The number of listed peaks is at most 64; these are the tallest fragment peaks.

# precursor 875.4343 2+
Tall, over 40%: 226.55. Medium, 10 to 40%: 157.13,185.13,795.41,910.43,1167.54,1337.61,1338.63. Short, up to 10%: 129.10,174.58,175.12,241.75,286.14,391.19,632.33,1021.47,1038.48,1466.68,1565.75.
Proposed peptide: AIVEGIEQDYAGISER - 99%
PTMs: none; Calculated mass: 1748.8581 Da; Explained intensity: 53%; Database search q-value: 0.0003; Protein: Uncharacterized protein (FOMPIDRAFT_148537, S8DWI0); Position in protein: 353-368; Observed mass: 1748.854 Da
Peak labels: 1167.54 y10 | 185.13 b2 | 910.43 y8 | 795.41 y7 | 157.13 a2 | 1337.61 y12 | 1038.48 y9 | 1466.68 y13 | 391.19 y3 | 175.12 y1 | 1565.75 y14 | 286.14 int(VEG) | 632.33 y6 | 1021.47 y9-NH3

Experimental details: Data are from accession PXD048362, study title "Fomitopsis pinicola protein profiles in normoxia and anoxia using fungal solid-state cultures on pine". Sample source (organism): Fomitopsis pinicola. Protease for the digest: trypsin. Instrument used: Orbitrap Exploris 480.